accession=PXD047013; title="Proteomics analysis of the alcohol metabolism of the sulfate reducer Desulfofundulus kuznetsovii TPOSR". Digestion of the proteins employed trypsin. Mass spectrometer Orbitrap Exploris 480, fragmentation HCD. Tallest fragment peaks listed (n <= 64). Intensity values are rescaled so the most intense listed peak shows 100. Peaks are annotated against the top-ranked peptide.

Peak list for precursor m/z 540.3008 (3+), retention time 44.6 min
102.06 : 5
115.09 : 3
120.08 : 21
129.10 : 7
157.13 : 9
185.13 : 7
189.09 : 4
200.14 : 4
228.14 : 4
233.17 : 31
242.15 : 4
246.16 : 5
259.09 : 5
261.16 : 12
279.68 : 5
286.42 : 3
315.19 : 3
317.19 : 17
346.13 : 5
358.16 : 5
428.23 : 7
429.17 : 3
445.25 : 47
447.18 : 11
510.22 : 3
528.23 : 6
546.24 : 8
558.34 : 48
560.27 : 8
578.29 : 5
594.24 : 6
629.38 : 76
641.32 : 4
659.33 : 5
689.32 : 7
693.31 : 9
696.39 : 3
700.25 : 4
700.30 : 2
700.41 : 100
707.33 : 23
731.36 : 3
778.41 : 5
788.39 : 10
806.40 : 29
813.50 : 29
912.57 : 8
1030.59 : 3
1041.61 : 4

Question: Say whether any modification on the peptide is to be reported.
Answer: No, nothing to report.

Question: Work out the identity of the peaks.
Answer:
246.16: y2
317.19: y3
445.25: y4
558.34: y5
279.68: y5(2+)
629.38: y6
315.19: y6(2+)
700.41: y7
813.50: y8
912.57: y9
1041.61: y10
261.16: b2
578.29: b5
707.33: b6
806.40: b7
428.23: y4-NH3
560.27: b5-H2O
689.32: b6-H2O
788.39: b7-H2O
233.17: a2
157.13: int. IA-CO
185.13: int. IA
189.09: int. TS
242.15: int. LQ
259.09: int. EE
346.13: int. SEE
358.16: int. EEV
447.18: int. TSEE
102.06: immonium E
120.08: immonium F

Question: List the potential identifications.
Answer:
1) FITSEEVIAALQARA (prob. 99%)

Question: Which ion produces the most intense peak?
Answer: The peak at m/z 700.41 belongs to y7, i.e. the last 7 residues (AALQARA), charge 1+.

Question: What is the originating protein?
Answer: DNA-binding transcriptional regulator, LysR family (SAMN02745219_01473, A0A1M6FHP0, Desulfofundulus thermosubterraneus), residues 288 to 302.